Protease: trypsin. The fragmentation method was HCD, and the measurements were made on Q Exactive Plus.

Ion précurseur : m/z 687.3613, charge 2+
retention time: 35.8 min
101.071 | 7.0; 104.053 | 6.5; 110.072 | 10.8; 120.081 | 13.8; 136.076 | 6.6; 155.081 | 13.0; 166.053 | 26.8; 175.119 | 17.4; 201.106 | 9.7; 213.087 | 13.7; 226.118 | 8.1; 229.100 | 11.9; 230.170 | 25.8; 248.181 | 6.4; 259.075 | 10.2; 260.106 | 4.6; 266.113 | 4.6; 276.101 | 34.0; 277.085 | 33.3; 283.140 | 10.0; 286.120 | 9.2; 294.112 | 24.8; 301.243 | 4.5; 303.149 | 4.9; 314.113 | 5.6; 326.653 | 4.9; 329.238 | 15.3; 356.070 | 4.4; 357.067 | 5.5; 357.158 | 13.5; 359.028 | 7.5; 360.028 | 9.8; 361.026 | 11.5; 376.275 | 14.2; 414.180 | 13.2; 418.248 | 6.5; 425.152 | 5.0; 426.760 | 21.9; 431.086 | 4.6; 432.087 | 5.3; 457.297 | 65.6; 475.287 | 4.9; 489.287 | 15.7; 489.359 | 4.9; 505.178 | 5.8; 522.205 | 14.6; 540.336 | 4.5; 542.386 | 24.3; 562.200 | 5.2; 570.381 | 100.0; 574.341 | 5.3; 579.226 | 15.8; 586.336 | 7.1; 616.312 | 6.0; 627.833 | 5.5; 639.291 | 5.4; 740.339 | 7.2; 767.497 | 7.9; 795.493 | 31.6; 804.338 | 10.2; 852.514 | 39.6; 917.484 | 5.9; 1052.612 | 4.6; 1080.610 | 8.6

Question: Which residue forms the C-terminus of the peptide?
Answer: M, that is, methionine.

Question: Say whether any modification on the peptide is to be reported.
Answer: Yes, it is modified: a TMT 6/10/11-plex tag on the N-terminus and oxidation on M10.

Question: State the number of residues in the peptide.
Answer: The peptide has 10 residues.

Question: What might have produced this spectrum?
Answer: {"[TMT6plex]-VQIPQGPMQM[Oxidation]": "99%"}

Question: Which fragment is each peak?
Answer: 101.071 = imm(Q) | 104.053 = imm(M) | 155.081 = int GP | 166.053 = y1+ | 201.106 = int PM-CO | 226.118 = int PQ | 229.100 = int PM | 230.170 = cleaved tag | 260.106 = int MQ | 276.101 = y2-H2O+ | 277.085 = y2-NH3+ | 283.140 = int PQG | 286.120 = int GPM | 294.112 = y2+ | 301.243 = a1+ | 329.238 = b1+ | 357.158 = int PMQ | 414.180 = int QGPM | 425.152 = y3+ | 457.297 = b2+ | 505.178 = y4-NH3+ | 522.205 = y4+ | 542.386 = a3+ | 562.200 = y5-NH3+ | 570.381 = b3+ | 579.226 = y5+ | 639.291 = int PQGPMQ | 740.339 = y7-CH4SO+ | 767.497 = a5+ | 795.493 = b5+ | 804.338 = y7+ | 852.514 = b6+ | 1052.612 = a8+ | 1080.610 = b8+

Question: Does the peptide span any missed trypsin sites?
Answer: Count: 0.

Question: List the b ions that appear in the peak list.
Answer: b1, b2, b3, b5, b6 and b8.

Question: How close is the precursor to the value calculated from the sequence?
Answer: Theoretical m/z = 687.3596, thus error = +2.5 ppm.

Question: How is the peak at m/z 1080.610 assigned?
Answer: At m/z 1080.610 the ion is b8+, which denotes the first 8 residues (VQIPQGPM), charge 1+.